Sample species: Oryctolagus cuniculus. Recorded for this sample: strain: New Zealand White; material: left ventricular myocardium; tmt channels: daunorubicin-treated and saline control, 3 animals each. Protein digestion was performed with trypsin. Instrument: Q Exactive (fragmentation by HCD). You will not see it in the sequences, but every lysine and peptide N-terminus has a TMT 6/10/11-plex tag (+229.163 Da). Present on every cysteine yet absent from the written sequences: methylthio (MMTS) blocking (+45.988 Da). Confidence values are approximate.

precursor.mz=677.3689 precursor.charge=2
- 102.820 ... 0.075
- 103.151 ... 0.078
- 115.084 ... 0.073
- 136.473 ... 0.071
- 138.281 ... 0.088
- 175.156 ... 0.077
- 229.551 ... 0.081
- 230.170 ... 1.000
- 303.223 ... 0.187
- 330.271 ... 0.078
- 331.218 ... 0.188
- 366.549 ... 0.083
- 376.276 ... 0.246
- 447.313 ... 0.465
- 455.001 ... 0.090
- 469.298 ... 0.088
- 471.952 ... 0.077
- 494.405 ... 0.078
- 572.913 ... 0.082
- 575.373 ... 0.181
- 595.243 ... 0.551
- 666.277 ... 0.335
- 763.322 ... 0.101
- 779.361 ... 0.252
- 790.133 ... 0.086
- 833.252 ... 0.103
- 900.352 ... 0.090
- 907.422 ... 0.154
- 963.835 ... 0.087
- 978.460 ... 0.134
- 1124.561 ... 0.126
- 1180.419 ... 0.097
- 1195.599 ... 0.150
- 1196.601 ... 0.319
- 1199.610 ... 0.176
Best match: TCDALQAK (0.99)
Elemental formula: C51[13C]8H102N12[15N]2O17S2
Calculated monoisotopic mass: 1352.7198 Da
Intensity explained: 60%
Bond coverage: 6 of 7
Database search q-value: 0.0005
From protein: NAD(P) transhydrogenase, mitochondrial (NNT, A0A5F9CG18)
Residues: 1072-1079
Organism: Oryctolagus cuniculus
Measured neutral mass: 1352.723 Da
Order taken from the database: C2-D3
Peak labels:
- 102.820 ... 0.075 = ?
- 103.151 ... 0.078 = ?
- 115.084 ... 0.073 = ?
- 136.473 ... 0.071 = ?
- 138.281 ... 0.088 = ?
- 175.156 ... 0.077 = ?
- 229.551 ... 0.081 = ?
- 230.170 ... 1.000 = intact tag
- 303.223 ... 0.187 = a_1
- 330.271 ... 0.078 = ?
- 331.218 ... 0.188 = b_1
- 366.549 ... 0.083 = ?
- 376.276 ... 0.246 = y_1
- 447.313 ... 0.465 = y_2
- 455.001 ... 0.090 = ?
- 469.298 ... 0.088 = ?
- 471.952 ... 0.077 = ?
- 494.405 ... 0.078 = ?
- 572.913 ... 0.082 = ?
- 575.373 ... 0.181 = y_3
- 595.243 ... 0.551 = b_3
- 666.277 ... 0.335 = b_4
- 763.322 ... 0.101 = ?
- 779.361 ... 0.252 = b_5
- 790.133 ... 0.086 = ?
- 833.252 ... 0.103 = ?
- 900.352 ... 0.090 = ?
- 907.422 ... 0.154 = b_6
- 963.835 ... 0.087 = ?
- 978.460 ... 0.134 = b_7
- 1124.561 ... 0.126 = ?
- 1180.419 ... 0.097 = ?
- 1195.599 ... 0.150 = ?
- 1196.601 ... 0.319 = ?
- 1199.610 ... 0.176 = ?